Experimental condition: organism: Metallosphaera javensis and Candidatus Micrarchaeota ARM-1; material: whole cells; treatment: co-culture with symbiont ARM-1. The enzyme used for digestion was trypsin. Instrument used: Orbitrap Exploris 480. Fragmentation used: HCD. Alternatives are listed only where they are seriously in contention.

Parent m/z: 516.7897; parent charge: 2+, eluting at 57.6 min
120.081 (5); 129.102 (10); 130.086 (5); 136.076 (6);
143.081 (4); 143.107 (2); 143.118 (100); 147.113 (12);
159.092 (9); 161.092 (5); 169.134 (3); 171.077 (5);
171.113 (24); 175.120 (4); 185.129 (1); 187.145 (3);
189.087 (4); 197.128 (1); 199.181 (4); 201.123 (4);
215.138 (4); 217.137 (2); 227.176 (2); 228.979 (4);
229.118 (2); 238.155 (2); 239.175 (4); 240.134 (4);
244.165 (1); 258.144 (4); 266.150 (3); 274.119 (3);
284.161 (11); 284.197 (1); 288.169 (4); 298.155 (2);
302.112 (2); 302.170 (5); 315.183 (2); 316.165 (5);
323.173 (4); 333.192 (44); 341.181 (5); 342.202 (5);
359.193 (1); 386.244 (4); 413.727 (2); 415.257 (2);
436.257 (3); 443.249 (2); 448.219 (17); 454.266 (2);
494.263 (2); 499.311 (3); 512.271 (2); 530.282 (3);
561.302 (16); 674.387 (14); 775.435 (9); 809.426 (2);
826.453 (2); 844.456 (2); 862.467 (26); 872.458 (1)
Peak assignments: 147.11 is y1, 333.19 is y2, 448.22 is y3, 561.30 is y4, 674.39 is y5, 775.44 is y6, 862.47 is y7, 171.11 is b2, 258.14 is b3, 359.19 is b4, 129.10 is y1-H2O, 130.09 is y1-NH3, 315.18 is y2-H2O, 316.17 is y2-NH3, 844.46 is y7-H2O, 240.13 is b3-H2O, 341.18 is b4-H2O, 454.27 is b5-H2O, 143.12 is a2, 161.09 is int. ST-CO, 171.08 is int. ST-H2O, 187.15 is int. TL-CO, 189.09 is int. ST, 197.13 is int. TL-H2O, 199.18 is int. LI-CO, 201.12 is int. LS, 215.14 is int. TL, 227.18 is int. LI, 229.12 is int. ID, 274.12 is int. DW-CO, 284.16 is int. LST-H2O, 302.11 is int. DW, 302.17 is int. LST, 342.20 is int. LID, 415.26 is int. LSTL, 443.25 is int. TLID, 159.09 is imm. W
Candidates, best first: {"GLSTLIDWK": "99%"}
Modified residues: none; Molecular formula: C48H77N11O14; Calculated mass: 1031.5651 Da; Explained intensity: 83%; Backbone bonds with an ion: 7 of 8; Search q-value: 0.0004; Residues the ladder does not order: G1-L2